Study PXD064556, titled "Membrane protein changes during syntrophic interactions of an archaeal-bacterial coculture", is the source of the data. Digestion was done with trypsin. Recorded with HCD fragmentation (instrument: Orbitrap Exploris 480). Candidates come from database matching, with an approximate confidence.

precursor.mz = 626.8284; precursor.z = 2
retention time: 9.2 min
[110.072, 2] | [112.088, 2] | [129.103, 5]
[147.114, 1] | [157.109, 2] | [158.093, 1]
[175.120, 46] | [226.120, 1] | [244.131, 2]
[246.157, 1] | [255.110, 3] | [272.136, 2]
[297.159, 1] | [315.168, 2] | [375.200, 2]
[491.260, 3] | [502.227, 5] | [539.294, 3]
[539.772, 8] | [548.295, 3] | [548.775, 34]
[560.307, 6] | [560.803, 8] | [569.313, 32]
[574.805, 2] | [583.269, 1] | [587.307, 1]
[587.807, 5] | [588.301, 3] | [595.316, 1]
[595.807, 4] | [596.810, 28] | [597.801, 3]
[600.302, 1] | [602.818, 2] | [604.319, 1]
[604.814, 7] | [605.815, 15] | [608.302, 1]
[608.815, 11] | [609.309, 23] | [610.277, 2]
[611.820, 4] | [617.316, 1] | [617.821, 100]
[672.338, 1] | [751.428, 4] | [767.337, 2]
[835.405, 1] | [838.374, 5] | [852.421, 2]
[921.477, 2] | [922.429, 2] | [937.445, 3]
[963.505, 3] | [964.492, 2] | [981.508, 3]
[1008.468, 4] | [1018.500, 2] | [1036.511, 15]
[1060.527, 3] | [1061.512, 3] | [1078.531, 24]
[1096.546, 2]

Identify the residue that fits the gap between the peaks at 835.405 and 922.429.
Spacing 87.024 -> serine (S), residue mass 87.032.

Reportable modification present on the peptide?
The answer is no.

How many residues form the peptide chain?
10 residues long.

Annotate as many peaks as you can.
112.088 -> Imm-R-17; 157.109 -> y1-18; 158.093 -> y1-17; 175.120 -> y1; 255.110 -> b2-17; 272.136 -> b2; 491.260 -> y8^2; 502.227 -> b4; 539.772 -> b9^2; 560.307 -> y9-18^2; 560.803 -> y9-17^2; 569.313 -> y9^2; 617.821 -> precursor-18^2; 672.338 -> b6; 751.428 -> y6; 835.405 -> b7; 922.429 -> b8; 963.505 -> y8-18; 964.492 -> y8-17; 981.508 -> y8; 1060.527 -> b9-18; 1061.512 -> b9-17; 1078.531 -> b9

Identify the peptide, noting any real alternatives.
1. DRTEGIYSRR 99%

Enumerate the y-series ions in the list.
y1, y6, y8 and y9.

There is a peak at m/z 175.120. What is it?
m/z 175.120 = y1; the last residue (R), charge 1+.

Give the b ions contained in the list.
b2, b4, b6, b7, b8 and b9.

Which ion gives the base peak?
m/z 617.821 represents precursor-18^2, namely the whole peptide after loss of water.